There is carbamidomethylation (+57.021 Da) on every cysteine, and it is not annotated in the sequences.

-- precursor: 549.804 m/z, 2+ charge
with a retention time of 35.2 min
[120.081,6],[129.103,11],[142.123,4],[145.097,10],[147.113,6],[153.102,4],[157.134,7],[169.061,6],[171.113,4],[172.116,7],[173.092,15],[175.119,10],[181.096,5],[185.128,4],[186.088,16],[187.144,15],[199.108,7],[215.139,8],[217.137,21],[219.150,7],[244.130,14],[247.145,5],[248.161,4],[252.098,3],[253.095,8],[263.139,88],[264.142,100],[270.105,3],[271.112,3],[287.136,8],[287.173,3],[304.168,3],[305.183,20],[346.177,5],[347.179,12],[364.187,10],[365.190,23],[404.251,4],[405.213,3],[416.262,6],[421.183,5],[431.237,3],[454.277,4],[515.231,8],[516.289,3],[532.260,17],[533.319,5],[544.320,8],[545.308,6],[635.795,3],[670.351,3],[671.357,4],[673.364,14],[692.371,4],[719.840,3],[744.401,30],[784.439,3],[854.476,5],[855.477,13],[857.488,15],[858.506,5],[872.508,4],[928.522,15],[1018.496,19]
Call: MIAITDHGLK [90%]
Modifications: none
Explained intensity: 7%
Bond coverage: 4 of 9
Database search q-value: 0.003
Protein's organism: Moorella thermoacetica
Residues the ladder does not order: M1-I2, A3-I4, T5-D6, H7-L9
Annotated peaks: a2 217.137 | y1-H2O 129.103 | y1 147.113 | y8 854.476 | y4 454.277 | y6 670.351

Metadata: The sample under study is from Moorella thermoacetica ATCC 39073. Sample details: strain: ATCC 39073. The sample was digested using trypsin. Instrument: Orbitrap Fusion Lumos; fragmentation: HCD.